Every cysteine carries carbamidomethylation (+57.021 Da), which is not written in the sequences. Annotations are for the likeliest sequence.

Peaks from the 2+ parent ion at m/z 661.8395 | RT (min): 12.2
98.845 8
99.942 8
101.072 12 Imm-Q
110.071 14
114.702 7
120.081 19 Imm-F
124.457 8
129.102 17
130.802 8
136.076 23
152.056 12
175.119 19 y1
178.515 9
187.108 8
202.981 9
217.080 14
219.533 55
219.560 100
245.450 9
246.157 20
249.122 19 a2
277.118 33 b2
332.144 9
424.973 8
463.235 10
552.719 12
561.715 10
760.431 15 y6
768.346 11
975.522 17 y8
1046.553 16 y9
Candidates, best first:
  FEASQVTEKQR | 90%
Mods: none | Molecular formula: C56H91N17O20 | Theoretical neutral mass: 1321.6626 Da | Precursor error: +1.4 ppm | Matched intensity: 28% | Cleavages seen: 4 of 10 | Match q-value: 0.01 | Species: Saccharomyces cerevisiae

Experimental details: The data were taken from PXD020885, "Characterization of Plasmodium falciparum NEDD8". Sample: Saccharomyces cerevisiae. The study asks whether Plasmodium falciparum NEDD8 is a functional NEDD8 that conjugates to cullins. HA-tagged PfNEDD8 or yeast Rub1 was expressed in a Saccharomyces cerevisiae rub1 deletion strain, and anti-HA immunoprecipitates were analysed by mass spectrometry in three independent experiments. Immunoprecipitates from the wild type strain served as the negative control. Experimental condition: strain: BY4741; material: anti-HA immunoprecipitate of cell lysate; genotype: rub1 deletion expressing HA-tagged yeast Rub1; treatment: anti-HA immunoprecipitation; medium: YPD; extract: in-gel tryptic digest. The enzyme used for digestion was trypsin. MS instrument: Q Exactive HF | fragmentation: HCD.